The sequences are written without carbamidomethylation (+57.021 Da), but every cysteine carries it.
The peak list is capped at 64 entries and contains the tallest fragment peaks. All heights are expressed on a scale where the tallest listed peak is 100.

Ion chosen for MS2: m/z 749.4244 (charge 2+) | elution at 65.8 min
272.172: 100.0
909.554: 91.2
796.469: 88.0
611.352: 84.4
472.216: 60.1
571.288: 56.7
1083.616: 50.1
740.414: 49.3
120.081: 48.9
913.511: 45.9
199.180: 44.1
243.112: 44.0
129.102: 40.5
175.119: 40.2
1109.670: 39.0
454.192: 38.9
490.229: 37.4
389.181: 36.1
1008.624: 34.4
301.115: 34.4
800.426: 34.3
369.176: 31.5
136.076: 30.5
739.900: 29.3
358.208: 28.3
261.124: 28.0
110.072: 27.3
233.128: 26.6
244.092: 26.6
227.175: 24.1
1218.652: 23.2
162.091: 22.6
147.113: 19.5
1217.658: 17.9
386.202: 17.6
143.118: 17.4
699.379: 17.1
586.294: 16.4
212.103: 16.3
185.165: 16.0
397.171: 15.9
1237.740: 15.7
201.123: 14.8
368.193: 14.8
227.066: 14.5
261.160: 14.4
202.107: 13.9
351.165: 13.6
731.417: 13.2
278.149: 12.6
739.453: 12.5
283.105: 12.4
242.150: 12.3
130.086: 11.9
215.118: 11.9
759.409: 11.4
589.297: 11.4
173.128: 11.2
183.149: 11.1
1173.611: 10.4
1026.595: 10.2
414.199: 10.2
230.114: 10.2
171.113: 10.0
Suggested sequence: (ac)-FAQTVIGKPIEPR (90%)
Modifications: acetylation on the N-terminus | Elemental formula: C69H112N18O19 | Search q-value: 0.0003 | Source protein: Peroxisomal bifunctional enzyme (Ehhadh, Q9DBM2) | Protein positions: 182-194 | Order not shown by the fragments: F1-A2, P9-E11
What each peak is: 120.081 imm(F), 143.118 int(IG-CO), 162.091 a1, 171.113 int(IG), 173.128 int(TV-CO), 175.119 y1, 201.123 int(TV), 212.103 int(QT-H2O), 230.114 int(QT), 233.128 a2, 243.112 b2-H2O, 261.124 b2, 272.172 y2, 389.181 b3, 472.216 b4-H2O, 490.229 b4, 571.288 b5-H2O, 589.297 b5, 611.352 y5, 739.453 y6, 740.414 prec-H2O^2, 759.409 b7, 796.469 y7, 909.554 y8, 1008.624 y9, 1109.670 y10, 1237.740 y11

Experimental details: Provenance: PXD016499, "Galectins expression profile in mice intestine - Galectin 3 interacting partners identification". Sample origin: Mus musculus. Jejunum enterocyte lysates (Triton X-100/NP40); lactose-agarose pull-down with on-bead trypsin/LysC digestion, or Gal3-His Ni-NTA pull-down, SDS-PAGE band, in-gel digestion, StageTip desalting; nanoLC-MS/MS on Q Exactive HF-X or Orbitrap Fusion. Recorded for this sample: strain: C57BL/6; material: jejunum enterocytes. Digestion protease: trypsin. Which fragmentation method? HCD.